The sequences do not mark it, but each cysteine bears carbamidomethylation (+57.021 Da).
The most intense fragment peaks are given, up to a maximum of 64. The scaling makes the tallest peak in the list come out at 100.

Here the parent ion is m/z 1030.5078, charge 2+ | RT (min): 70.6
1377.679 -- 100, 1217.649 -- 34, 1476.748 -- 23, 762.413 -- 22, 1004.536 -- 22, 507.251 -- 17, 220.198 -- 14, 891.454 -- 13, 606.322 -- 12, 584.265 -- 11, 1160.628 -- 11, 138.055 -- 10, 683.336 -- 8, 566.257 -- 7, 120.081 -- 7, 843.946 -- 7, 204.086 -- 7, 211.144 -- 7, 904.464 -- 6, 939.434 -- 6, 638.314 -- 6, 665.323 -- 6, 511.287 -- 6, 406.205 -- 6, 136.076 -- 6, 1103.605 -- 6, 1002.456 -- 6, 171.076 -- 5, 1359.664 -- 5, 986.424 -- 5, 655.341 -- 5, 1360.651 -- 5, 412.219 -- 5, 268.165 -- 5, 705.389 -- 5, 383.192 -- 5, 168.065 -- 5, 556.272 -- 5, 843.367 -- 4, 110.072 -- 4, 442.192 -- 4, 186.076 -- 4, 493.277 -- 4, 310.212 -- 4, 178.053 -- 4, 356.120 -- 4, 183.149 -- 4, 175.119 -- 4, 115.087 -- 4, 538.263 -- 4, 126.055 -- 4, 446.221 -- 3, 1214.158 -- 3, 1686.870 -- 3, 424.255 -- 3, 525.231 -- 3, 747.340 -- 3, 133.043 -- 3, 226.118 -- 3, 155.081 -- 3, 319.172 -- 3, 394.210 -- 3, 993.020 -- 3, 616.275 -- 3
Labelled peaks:
1377.679: y14
1217.649: y13
1476.748: y15
762.413: y8
1004.536: y10
507.251: y5
891.454: y9
606.322: y6
584.265: b7
1160.628: y12
683.336: b8
566.257: b7-H2O
843.946: y17 2+
211.144: int. PL
665.323: b8-H2O
406.205: y4
1103.605: y11
1359.664: y14-H2O
655.341: a8
1360.651: y14-NH3
268.165: int. GPL
705.389: y7
556.272: a7
843.367: b9
310.212: int. PLV
356.120: b5-H2O
183.149: int. PL-CO
175.119: y1
1686.870: y17
133.043: immonium C(cam)
155.081: int. GP
319.172: y3
Rank 1: GDSGGPLVCGGVLEGVVTSGSR - 0.99
Modifications: only the fixed ones; Chemical formula: C84H142N26O32S; Theoretical neutral mass: 2059.0004 Da; Bonds covered: 15 of 21; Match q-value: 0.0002; Protein match: Complement factor D (CFD, P00746); Measured neutral mass: 2059.001 Da; Stretches of unproven order: G1-G5, P6-L7, G20-S21

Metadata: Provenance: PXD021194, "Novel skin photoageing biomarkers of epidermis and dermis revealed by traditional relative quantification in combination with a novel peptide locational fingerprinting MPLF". The sample material stems from Homo sapiens. Digested with trypsin. Spectrometer: Q Exactive.